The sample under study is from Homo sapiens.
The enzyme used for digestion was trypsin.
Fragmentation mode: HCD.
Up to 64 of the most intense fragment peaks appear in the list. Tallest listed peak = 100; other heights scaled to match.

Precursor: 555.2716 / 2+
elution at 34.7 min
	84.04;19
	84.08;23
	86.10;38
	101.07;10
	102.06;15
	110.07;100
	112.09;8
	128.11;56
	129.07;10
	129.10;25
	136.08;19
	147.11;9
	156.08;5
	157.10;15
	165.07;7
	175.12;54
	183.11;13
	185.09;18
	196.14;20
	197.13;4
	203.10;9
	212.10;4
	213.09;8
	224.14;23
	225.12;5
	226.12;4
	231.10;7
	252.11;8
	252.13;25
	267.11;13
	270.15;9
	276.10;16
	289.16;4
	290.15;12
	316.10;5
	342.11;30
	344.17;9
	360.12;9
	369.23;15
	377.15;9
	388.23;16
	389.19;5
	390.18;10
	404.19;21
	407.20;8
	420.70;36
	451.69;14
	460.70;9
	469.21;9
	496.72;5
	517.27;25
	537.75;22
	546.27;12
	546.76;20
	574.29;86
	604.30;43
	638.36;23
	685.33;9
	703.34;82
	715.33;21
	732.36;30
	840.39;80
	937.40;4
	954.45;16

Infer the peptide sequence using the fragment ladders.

For precursor m/z 555.2716 and charge 2+: neutral mass 1108.529 Da.

y series, C-terminal residue first, counted from water plus a proton (19.018):
y1 175.12: +156.10 = R
y2 289.16: +114.04 = N
y3 388.23: +99.07 = V
y4 517.27: +129.04 = E
y5 574.29: +57.02 = G
y6 703.34: +129.05 = E
y7 840.39: +137.05 = H
Last y ion to whole peptide (MH+): 269.15 = a gap (residues unknown)

The b-ion series, read from the N-terminus, with a start of 1.007 (one proton):
b? 270.15: +269.14 = a gap (residues unknown)
b? 407.20: +137.05 = H

From these steps alone: [269.14]HEGEVNR.

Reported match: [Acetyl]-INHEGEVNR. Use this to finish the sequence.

Gap 269.14 -> [Acetyl]-IN (269.138)
Total: 1108.526 Da calculated, 1108.529 Da from the precursor.

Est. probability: 99%
Ion assignments:
y1 175.12
y2 289.16
y3 388.23
y4 517.27
y5 574.29
y6 703.34
y7 840.39
y7++ 420.70
b2 270.15
b3 407.20
y6-H2O 685.33
y8-NH3++ 469.21
b2-H2O 252.13
b3-H2O 389.19
b3-NH3 390.18
a1 128.11
p-NH3++ 546.76
NH internal 252.11
HE internal 267.11
imm(E-H2O) 84.04
imm(L/I) 86.10
imm(E) 102.06
imm(H) 110.07
imm(R-NH3) 112.09